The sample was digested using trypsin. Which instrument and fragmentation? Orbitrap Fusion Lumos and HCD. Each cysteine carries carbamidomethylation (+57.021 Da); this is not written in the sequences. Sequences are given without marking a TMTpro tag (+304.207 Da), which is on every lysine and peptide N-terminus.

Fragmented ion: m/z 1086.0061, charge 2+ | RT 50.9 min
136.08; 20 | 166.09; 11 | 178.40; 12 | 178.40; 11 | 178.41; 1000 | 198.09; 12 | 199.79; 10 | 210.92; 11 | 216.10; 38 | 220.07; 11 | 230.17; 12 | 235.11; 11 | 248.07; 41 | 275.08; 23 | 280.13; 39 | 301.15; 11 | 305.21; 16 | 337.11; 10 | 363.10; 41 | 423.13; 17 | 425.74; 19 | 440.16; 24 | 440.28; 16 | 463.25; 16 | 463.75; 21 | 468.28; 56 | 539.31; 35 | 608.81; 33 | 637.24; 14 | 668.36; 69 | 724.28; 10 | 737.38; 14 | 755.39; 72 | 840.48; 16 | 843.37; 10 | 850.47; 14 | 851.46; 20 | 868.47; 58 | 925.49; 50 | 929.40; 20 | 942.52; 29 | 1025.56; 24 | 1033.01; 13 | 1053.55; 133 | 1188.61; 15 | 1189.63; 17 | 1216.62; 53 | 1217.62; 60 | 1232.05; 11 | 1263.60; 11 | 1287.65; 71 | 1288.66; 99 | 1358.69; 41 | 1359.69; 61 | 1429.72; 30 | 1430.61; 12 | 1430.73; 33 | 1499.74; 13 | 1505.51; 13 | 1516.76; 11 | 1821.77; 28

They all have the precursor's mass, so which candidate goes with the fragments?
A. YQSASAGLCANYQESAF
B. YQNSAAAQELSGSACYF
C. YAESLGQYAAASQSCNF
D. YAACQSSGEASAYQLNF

Selected: C, YAESLGQYAAASQSCNF.

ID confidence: 0.99
Fragment assignments: immonium Y 136.08, y1 166.09, y2 280.13, int. AAAS 301.15, tag ion 305.21, y3-NH3 423.13, y3 440.16, a1 440.28, b1 468.28, b2 539.31, y5-H2O 637.24, b3 668.36, y6-H2O 724.28, b4-H2O 737.38, b4 755.39, a5 840.48, b5-H2O 850.47, b5 868.47, b6 925.49, a7 1025.56, b7 1053.55, a8 1188.61, a8 iso1 1189.63, b8 1216.62, b8 iso1 1217.62, b9 1287.65, b9 iso1 1288.66, b10 1358.69, b10 iso1 1359.69, b11 1429.72, b11 iso1 1430.73, b12-NH3 1499.74, b12 1516.76